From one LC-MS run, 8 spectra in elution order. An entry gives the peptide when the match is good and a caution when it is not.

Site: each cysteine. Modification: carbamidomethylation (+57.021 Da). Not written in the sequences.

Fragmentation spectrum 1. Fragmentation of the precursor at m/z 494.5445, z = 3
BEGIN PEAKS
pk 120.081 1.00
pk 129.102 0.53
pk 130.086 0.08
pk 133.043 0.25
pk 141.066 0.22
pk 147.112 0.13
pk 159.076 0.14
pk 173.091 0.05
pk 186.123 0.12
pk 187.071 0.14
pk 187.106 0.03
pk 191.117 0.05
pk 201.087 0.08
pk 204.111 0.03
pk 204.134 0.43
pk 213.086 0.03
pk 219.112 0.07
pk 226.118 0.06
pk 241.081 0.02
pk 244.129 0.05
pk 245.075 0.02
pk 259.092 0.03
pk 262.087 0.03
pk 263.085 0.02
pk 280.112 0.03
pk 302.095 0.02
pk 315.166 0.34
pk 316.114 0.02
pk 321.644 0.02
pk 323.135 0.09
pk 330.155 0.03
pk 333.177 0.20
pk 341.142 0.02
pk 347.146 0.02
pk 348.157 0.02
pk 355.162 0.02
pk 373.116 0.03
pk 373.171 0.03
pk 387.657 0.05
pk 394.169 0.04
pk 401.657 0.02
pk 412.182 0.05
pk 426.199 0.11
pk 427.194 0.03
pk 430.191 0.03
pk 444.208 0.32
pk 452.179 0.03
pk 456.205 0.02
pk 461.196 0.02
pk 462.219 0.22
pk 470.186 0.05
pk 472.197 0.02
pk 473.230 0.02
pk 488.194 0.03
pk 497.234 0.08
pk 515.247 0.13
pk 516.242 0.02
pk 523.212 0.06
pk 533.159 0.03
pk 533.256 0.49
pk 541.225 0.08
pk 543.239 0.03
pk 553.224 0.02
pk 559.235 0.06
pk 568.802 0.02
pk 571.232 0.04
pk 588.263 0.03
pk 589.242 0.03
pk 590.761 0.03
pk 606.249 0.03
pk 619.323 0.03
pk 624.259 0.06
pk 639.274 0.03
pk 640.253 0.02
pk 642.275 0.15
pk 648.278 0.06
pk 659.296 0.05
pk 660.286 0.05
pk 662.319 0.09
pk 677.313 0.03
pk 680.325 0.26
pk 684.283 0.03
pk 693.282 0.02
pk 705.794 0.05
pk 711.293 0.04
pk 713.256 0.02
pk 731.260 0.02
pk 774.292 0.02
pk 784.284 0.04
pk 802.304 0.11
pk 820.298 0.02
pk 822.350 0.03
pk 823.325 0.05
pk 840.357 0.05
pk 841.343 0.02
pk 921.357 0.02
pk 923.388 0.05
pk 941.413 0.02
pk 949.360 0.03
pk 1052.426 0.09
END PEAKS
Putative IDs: {"ADDKET[Dehydrated]CFAEEGK": 0.80, "ADDKE[Dehydrated]TCFAEEGK": 0.10}
Protein's organism: Homo sapiens
Ions assigned (best match): 120.08 -> F immonium; 129.10 -> y1-H2O; 130.09 -> y1-NH3; 133.04 -> C(cam) immonium; 147.11 -> y1; 159.08 -> a2; 173.09 -> int(AE-CO); 186.12 -> y2-H2O; 187.07 -> b2; 187.11 -> y2-NH3; 191.12 -> int(FA-CO); 201.09 -> int(AE); 204.13 -> y2; 213.09 -> int(ET[Dehydrated]); 219.11 -> int(FA); 241.08 -> int(EE-H2O); 244.13 -> int(DK); 259.09 -> int(EE); 302.10 -> b3; 315.17 -> y3-H2O; 316.11 -> int(EEG); 321.64 -> b6++; 333.18 -> y3; 348.16 -> int(FAE); 355.16 -> int(DKE-H2O); 373.12 -> int(ET[Dehydrated]C); 373.17 -> int(DKE); 401.66 -> b7++; 412.18 -> b4-H2O; 430.19 -> b4; 444.21 -> y4-H2O; 456.21 -> int(DKET[Dehydrated]); 462.22 -> y4; 515.25 -> y5-H2O; 533.26 -> y5; 541.23 -> b5-H2O; 559.24 -> b5; 590.76 -> y10++; 624.26 -> b6-H2O; 639.27 -> y11-H2O++; 642.28 -> b6; 648.28 -> y11++; 662.32 -> y6-H2O; 680.33 -> y6; 705.79 -> y12++; 784.28 -> b7-H2O; 802.30 -> b7; 822.35 -> y7-H2O; 823.33 -> y7-NH3; 840.36 -> y7; 923.39 -> y8; 949.36 -> b8; 1052.43 -> y9

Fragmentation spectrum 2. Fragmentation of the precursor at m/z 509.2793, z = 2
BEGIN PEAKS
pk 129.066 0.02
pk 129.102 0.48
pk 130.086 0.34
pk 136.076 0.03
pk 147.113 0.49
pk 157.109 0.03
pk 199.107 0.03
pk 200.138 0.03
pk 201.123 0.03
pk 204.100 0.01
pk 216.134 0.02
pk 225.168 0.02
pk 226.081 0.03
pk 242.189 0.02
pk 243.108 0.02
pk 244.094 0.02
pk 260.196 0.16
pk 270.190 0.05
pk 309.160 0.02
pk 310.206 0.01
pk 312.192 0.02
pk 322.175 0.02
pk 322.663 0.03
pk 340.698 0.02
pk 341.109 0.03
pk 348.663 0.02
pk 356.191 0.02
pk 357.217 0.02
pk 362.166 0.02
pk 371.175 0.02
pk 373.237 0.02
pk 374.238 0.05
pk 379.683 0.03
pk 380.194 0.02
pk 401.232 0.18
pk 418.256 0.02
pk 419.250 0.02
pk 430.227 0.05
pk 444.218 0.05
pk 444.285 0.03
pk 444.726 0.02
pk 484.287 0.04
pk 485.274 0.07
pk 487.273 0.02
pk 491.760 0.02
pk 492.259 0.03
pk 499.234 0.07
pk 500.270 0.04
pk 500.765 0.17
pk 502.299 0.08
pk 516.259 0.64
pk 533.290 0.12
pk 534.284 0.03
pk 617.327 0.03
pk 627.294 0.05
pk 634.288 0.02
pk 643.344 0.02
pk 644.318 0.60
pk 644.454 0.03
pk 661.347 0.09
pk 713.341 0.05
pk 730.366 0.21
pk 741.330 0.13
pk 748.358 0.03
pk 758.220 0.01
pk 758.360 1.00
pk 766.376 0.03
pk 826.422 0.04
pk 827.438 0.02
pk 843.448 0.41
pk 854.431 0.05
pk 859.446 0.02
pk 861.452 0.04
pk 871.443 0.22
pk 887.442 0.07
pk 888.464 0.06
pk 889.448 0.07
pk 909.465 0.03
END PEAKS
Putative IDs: {"RLMDQNLK": 0.99}
Mods: none | Precursor mass error: +0.3 ppm | Intensity explained: 80% | Cleavages seen: 7 of 7
Ions assigned: 129.10 -> y1-H2O; 130.09 -> y1-NH3; 147.11 -> y1; 243.11 -> int(QN); 244.09 -> int(DQ); 260.20 -> y2; 270.19 -> b2; 322.66 -> b5++; 356.19 -> int(QNL); 357.22 -> y3-NH3; 371.18 -> b6-NH3++; 373.24 -> a3; 374.24 -> y3; 379.68 -> b6++; 401.23 -> b3; 484.29 -> y4-H2O; 485.27 -> y4-NH3; 499.23 -> b4-NH3; 500.27 -> p-H2O++; 500.77 -> p-NH3++; 502.30 -> y4; 516.26 -> b4; 617.33 -> y5; 627.29 -> b5-NH3; 644.32 -> b5; 730.37 -> a6; 741.33 -> b6-NH3; 748.36 -> y6; 758.36 -> b6; 843.45 -> y7-H2O; 861.45 -> y7; 871.44 -> b7

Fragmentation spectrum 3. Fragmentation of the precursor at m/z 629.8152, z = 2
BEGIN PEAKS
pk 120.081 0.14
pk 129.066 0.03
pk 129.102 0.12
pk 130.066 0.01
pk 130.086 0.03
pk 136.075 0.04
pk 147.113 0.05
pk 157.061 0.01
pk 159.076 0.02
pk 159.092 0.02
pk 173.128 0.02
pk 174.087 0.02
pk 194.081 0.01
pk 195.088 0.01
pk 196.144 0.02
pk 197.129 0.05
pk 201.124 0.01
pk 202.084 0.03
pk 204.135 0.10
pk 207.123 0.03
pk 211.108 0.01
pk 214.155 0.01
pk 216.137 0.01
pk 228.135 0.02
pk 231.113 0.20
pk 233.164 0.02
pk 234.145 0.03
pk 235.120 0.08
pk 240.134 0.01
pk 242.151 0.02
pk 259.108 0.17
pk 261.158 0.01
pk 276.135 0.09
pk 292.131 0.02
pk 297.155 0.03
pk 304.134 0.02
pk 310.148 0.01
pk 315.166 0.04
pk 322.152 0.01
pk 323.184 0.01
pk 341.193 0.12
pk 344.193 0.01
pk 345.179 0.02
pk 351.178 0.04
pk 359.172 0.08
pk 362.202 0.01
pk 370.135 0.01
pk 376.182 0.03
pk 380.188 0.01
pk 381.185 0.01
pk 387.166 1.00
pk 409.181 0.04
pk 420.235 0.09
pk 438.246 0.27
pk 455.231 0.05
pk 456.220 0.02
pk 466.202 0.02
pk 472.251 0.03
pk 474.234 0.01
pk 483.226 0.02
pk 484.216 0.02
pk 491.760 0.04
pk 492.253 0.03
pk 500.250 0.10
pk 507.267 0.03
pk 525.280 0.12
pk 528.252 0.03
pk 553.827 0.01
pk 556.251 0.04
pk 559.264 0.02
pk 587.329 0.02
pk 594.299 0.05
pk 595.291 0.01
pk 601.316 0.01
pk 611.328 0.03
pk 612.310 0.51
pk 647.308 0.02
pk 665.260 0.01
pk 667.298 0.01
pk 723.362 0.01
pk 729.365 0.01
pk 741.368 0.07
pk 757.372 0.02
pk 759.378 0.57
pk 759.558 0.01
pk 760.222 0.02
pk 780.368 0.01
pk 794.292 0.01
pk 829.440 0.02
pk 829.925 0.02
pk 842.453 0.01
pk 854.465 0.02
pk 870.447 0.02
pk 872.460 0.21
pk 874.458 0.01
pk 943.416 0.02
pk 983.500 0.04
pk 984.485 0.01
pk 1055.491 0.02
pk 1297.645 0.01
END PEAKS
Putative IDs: {"[Glu->pyro-Glu]-EFQLFSSPHGK": 0.75}
Ions assigned: 120.08 -> F immonium; 129.10 -> y1-H2O; 130.09 -> y1-NH3; 147.11 -> y1; 195.09 -> int(HG); 204.14 -> y2; 207.12 -> int(PH-CO); 214.16 -> int(QL-CO); 231.11 -> a2; 233.16 -> int(LF-CO); 235.12 -> int(PH); 242.15 -> int(QL); 259.11 -> b2; 261.16 -> int(LF); 276.14 -> int(FQ); 322.15 -> int(SPH); 323.18 -> y3-H2O; 341.19 -> y3; 359.17 -> a3; 370.14 -> b3-NH3; 380.19 -> y7++; 387.17 -> b3; 409.18 -> int(SSPH); 420.24 -> y4-H2O; 438.25 -> y4; 483.23 -> b4-NH3; 491.76 -> y9-H2O++; 492.25 -> y9-NH3++; 500.25 -> b4; 507.27 -> y5-H2O; 525.28 -> y5; 528.25 -> b9++; 594.30 -> y6-H2O; 612.31 -> y6; 741.37 -> y7-H2O; 759.38 -> y7; 872.46 -> y8; 983.50 -> y9-NH3; 1055.49 -> b9

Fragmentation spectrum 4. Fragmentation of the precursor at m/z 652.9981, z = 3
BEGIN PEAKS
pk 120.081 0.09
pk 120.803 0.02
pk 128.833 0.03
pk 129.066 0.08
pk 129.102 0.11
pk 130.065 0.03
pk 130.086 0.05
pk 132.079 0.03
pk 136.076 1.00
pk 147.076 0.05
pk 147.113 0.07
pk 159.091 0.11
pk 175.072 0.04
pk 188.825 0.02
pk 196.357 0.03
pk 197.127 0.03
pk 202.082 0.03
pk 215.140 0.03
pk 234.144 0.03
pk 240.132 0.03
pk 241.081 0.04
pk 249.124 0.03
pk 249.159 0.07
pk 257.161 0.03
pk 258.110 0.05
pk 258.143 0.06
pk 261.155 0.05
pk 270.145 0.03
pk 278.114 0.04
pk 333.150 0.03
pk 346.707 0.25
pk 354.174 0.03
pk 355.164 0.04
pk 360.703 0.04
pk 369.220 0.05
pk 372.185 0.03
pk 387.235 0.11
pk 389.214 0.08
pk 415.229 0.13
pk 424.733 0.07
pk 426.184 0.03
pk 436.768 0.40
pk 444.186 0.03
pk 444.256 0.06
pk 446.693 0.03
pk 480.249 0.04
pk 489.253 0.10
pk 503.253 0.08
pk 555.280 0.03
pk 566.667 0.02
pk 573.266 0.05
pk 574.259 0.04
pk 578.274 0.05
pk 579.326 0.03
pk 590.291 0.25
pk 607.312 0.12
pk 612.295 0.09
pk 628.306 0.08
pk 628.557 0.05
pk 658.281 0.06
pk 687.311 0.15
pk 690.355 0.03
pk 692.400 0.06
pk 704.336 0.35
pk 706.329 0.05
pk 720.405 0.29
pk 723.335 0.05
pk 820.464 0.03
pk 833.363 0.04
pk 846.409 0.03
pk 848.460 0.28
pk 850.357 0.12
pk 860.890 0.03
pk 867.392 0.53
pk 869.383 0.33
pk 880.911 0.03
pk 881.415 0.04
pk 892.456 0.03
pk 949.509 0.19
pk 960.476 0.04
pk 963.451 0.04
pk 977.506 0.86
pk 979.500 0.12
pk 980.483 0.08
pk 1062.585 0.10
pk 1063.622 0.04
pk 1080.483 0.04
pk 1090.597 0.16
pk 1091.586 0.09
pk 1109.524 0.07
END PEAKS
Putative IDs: {"SSIRYLQEIYNSNNQK": 0.99}
Mods: none | Precursor mass error: +1.2 ppm | Intensity explained: 63% | Cleavages seen: 12 of 15 | Protein's organism: Homo sapiens
Ions assigned: 129.10 -> y1-H2O; 130.09 -> y1-NH3; 136.08 -> Y immonium; 147.08 -> a2; 147.11 -> y1; 175.07 -> b2; 202.08 -> int(NS); 257.16 -> y2-H2O; 258.11 -> int(QE); 258.14 -> y2-NH3; 270.15 -> b3-H2O; 278.11 -> int(YN); 360.70 -> b6++; 372.19 -> y3-NH3; 389.21 -> y3; 424.73 -> b7++; 444.19 -> int(SNNQ); 444.26 -> b4; 480.25 -> b8-H2O++; 489.25 -> b8++; 503.25 -> y4; 573.27 -> y5-NH3; 579.33 -> a5; 590.29 -> y5; 607.31 -> b5; 687.31 -> y6-NH3; 704.34 -> y6; 720.41 -> b6; 820.46 -> a7; 848.46 -> b7; 850.36 -> y7-NH3; 867.39 -> y7; 949.51 -> a8; 960.48 -> b8-NH3; 963.45 -> y8-NH3; 977.51 -> b8; 980.48 -> y8; 1090.60 -> b9; 1109.52 -> y9

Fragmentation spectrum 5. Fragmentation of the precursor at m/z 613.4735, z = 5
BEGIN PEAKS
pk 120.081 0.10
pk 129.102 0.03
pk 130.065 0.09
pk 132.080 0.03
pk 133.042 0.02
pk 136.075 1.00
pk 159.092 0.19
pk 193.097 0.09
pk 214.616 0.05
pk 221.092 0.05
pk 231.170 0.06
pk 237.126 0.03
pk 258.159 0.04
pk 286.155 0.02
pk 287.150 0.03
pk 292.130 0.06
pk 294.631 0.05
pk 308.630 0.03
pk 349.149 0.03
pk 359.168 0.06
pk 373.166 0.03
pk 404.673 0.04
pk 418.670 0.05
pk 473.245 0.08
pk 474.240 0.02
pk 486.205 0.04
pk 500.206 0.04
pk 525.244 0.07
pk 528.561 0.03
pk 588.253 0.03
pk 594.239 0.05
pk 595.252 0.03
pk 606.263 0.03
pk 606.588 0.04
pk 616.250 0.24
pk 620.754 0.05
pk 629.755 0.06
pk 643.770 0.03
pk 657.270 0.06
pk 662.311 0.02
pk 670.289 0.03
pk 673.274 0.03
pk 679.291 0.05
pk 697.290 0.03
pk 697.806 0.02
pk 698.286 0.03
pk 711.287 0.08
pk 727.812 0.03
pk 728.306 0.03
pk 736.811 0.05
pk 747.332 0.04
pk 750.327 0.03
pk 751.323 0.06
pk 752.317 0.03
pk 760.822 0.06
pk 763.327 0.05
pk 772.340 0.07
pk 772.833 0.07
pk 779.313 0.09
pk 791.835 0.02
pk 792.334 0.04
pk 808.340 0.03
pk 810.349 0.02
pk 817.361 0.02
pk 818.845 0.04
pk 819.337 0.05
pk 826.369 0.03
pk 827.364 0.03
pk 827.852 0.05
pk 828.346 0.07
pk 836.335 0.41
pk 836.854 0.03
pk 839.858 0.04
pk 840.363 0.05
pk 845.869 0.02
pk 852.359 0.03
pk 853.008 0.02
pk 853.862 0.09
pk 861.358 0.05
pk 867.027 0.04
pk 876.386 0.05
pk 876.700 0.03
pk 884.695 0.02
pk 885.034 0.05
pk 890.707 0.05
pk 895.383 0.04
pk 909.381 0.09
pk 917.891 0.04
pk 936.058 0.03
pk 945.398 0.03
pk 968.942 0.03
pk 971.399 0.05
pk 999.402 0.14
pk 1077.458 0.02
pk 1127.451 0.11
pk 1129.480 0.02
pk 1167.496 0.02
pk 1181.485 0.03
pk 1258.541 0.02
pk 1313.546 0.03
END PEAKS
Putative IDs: {"DRSPCYGYQWVSEEHEEAHHTAYLV": 0.99}
Mods: only the fixed ones | Precursor mass error: +1.9 ppm | Intensity explained: 54% | Cleavages seen: 12 of 24 | Protein's organism: Homo sapiens
Ions assigned: 133.04 -> C(cam) immonium; 136.08 -> Y immonium; 159.09 -> W immonium; 193.10 -> int(YG-CO); 221.09 -> int(YG); 231.17 -> y2; 258.16 -> int(WV-CO); 286.16 -> int(WV); 292.13 -> int(YQ); 308.63 -> b5++; 349.15 -> int(GYQ); 359.17 -> b3; 418.67 -> b7++; 500.21 -> b8++; 588.25 -> a5; 616.25 -> b5; 657.27 -> b10++; 697.81 -> b11-H2O++; 698.29 -> b11-NH3++; 750.33 -> b12++; 751.32 -> a6; 779.31 -> b6; 808.34 -> a7; 817.36 -> y14-H2O++; 826.37 -> y14++; 836.34 -> b7; 867.03 -> b21+++; 890.71 -> b22+++; 968.94 -> y16++; 971.40 -> a8; 999.40 -> b8; 1127.45 -> b9; 1313.55 -> b10

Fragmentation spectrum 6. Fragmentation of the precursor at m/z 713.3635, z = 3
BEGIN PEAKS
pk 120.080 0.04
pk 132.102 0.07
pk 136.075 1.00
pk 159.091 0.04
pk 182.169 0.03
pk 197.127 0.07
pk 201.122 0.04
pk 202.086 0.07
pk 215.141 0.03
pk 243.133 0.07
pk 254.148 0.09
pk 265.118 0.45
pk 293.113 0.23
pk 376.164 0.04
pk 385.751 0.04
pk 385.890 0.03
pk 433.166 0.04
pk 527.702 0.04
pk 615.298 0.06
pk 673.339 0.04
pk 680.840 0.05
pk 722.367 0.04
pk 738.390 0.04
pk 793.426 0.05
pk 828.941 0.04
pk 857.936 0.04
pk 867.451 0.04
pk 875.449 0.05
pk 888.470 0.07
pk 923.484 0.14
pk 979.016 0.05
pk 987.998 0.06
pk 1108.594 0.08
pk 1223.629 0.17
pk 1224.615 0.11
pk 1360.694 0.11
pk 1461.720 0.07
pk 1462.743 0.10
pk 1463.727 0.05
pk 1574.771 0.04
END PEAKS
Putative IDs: {"YEASILTHDSSIRYLQEI": 0.90}
Mods: none | Precursor mass error: -0.2 ppm | Intensity explained: 69% | Cleavages seen: 8 of 17 | Protein's organism: Homo sapiens
Ions assigned: 132.10 -> y1; 136.08 -> Y immonium; 201.12 -> int(SI); 243.13 -> y2-H2O; 265.12 -> a2; 293.11 -> b2; 433.17 -> b4-H2O; 680.84 -> y11++; 722.37 -> y12-H2O++; 875.45 -> b15++; 923.48 -> y16++; 979.02 -> y17-H2O++; 988.00 -> y17++; 1108.59 -> y9; 1223.63 -> y10; 1360.69 -> y11; 1461.72 -> y12

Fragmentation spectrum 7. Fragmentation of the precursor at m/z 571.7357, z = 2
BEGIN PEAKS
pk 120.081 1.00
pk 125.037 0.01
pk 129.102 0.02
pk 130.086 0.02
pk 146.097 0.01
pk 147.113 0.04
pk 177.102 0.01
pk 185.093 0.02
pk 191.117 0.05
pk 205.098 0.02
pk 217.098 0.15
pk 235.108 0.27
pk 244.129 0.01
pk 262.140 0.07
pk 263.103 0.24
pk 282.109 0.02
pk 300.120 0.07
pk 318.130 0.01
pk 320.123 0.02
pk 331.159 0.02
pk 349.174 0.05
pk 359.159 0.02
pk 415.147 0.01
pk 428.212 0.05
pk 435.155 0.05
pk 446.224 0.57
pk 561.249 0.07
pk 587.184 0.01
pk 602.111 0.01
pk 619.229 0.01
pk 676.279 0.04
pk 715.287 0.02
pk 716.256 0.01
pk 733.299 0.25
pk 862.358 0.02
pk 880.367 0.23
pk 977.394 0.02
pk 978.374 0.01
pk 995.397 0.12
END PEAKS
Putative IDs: {"FDFGDDPSDK": 0.99}
Mods: none | Precursor mass error: +0.4 ppm | Intensity explained: 90% | Cleavages seen: 9 of 9 | Protein's organism: Homo sapiens
Ions assigned: 120.08 -> F immonium; 129.10 -> y1-H2O; 130.09 -> y1-NH3; 147.11 -> y1; 177.10 -> int(FG-CO); 185.09 -> int(PS); 205.10 -> int(FG); 235.11 -> a2; 244.13 -> y2-H2O; 262.14 -> y2; 263.10 -> b2; 282.11 -> int(DPS-H2O); 300.12 -> int(DPS); 320.12 -> int(DFG); 331.16 -> y3-H2O; 349.17 -> y3; 415.15 -> int(DDPS); 428.21 -> y4-H2O; 446.22 -> y4; 561.25 -> y5; 676.28 -> y6; 715.29 -> y7-H2O; 733.30 -> y7; 862.36 -> y8-H2O; 880.37 -> y8; 977.39 -> y9-H2O; 978.37 -> y9-NH3; 995.40 -> y9

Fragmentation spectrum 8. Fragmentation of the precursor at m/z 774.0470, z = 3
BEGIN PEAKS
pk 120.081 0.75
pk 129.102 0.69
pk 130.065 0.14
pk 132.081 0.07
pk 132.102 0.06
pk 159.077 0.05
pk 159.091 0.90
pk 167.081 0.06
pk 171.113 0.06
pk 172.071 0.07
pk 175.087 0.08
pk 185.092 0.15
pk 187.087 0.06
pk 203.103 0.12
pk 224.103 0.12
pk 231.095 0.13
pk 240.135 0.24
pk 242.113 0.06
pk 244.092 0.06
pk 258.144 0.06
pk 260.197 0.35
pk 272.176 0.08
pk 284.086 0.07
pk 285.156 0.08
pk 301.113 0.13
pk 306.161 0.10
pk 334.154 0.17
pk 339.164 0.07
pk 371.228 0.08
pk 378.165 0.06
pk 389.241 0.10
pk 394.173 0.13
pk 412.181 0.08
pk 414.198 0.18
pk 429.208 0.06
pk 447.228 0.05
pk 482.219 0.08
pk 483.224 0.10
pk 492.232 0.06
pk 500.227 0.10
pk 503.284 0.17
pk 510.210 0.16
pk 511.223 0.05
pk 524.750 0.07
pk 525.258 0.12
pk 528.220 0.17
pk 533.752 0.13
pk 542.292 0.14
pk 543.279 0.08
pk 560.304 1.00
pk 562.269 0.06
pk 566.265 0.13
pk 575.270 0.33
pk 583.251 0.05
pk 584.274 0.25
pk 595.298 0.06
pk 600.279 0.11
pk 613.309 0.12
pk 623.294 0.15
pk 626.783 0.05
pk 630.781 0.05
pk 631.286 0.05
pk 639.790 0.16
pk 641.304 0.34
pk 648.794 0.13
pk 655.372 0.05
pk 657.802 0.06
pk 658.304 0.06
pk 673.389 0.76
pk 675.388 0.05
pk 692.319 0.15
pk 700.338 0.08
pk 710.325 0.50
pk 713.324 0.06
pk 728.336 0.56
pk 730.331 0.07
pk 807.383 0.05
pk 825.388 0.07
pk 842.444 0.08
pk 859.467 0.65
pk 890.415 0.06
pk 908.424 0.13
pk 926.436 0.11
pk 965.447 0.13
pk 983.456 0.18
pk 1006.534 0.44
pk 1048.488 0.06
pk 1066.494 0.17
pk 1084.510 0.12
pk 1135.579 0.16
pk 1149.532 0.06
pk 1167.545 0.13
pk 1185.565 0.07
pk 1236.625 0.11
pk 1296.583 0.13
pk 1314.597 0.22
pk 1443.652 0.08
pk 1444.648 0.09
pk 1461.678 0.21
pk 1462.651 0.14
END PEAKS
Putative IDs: {"EGFGHLSPTGTTEFWLGNEKI": 0.99}
Mods: none | Precursor mass error: +0.9 ppm | Intensity explained: 75% | Cleavages seen: 16 of 20 | Protein's organism: Homo sapiens
Ions assigned: 120.08 -> F immonium; 132.10 -> y1; 159.08 -> a2; 159.09 -> W immonium; 167.08 -> int(SP-H2O); 171.11 -> int(LG); 172.07 -> int(GN); 185.09 -> int(SP); 203.10 -> int(TT); 240.14 -> int(EK-H2O); 244.09 -> int(NE); 258.14 -> int(EK); 260.20 -> y2; 285.16 -> int(LGN); 301.11 -> int(GNE); 306.16 -> int(FW-CO); 334.15 -> int(FW); 371.23 -> y3-H2O; 378.17 -> int(TEF); 389.24 -> y3; 414.20 -> int(LGNE); 429.21 -> int(GNEK); 483.22 -> b10-H2O++; 492.23 -> b10++; 500.23 -> a5; 503.28 -> y4; 510.21 -> b5-H2O; 528.22 -> b5; 533.75 -> b11-H2O++; 542.29 -> y5-H2O; 543.28 -> y5-NH3; 560.30 -> y5; 584.27 -> b12-H2O++; 613.31 -> a6; 623.29 -> b6-H2O; 641.30 -> b6; 648.79 -> b13-H2O++; 655.37 -> y6-H2O; 657.80 -> b13++; 658.30 -> b13++ 13C; 673.39 -> y6; 700.34 -> a7; 710.33 -> b7-H2O; 728.34 -> b7; 807.38 -> b8-H2O; 825.39 -> b8; 842.44 -> y7-NH3; 859.47 -> y7; 908.42 -> b9-H2O; 926.44 -> b9; 965.45 -> b10-H2O; 983.46 -> b10; 1006.53 -> y8; 1066.49 -> b11-H2O; 1084.51 -> b11; 1135.58 -> y9; 1167.55 -> b12-H2O; 1236.63 -> y10; 1296.58 -> b13-H2O; 1314.60 -> b13; 1443.65 -> b14-H2O; 1444.65 -> b14-H2O 13C

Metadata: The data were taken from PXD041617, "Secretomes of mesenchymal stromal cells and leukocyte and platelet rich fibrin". The sample was sourced from Homo sapiens. The proteins had been digested by trypsin. The instrument was LTQ Orbitrap Elite, and the fragmentation method was HCD.